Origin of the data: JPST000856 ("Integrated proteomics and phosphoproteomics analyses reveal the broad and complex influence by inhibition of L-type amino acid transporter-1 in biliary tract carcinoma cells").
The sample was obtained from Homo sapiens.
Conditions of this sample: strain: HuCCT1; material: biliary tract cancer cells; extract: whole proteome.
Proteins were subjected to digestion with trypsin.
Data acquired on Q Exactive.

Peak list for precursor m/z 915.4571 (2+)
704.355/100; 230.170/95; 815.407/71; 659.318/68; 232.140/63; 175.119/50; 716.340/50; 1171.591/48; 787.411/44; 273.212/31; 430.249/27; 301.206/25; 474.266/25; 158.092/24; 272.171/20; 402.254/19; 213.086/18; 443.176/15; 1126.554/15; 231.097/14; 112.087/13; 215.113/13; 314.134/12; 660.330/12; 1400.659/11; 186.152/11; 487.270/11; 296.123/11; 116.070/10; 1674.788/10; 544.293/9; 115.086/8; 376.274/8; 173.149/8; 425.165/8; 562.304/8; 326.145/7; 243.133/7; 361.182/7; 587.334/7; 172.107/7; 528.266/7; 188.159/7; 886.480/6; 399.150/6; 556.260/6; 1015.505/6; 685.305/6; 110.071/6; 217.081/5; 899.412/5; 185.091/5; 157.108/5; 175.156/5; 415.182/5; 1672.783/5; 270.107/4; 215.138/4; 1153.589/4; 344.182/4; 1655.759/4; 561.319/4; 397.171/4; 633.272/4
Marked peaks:
112.087: imm. R-NH3
157.108: y1-H2O
158.092: y1-NH3
175.119: y1
185.091: internal-PD-CO
213.086: internal-PD
215.113: y2-NH3
215.138: internal-EL-CO
217.081: internal-DT
230.170: cleaved tag
231.097: internal-TE
232.140: y2
243.133: internal-EL
273.212: a1
296.123: internal-PDT-H2O
301.206: b1
314.134: internal-PDT
344.182: internal-TEL
361.182: y3
402.254: a2
430.249: b2
443.176: internal-PDTE
474.266: y4
487.270: b3
544.293: b4
556.260: internal-PDTEL
659.318: b5
685.305: internal-PDTELE
704.355: y6
716.340: b6
787.411: a7
815.407: b7
899.412: y8-NH3
1015.505: y9
1126.554: b10
1153.589: y11-H2O
1171.591: y11
1400.659: y14
What it could be:
* [+229.1629]-AQ[+0.9840]GGDGVVPDTELEGR - 0.99
Molecular formula: C73[13C]4H125N20[15N]O30 | Monoisotopic mass: 1828.9006 Da | Precursor mass error: -0.5 ppm | Bonds covered: 12 of 15 | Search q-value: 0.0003 | Measured neutral mass: 1828.900 Da | Order not shown by the fragments: V8-D10, T11-E12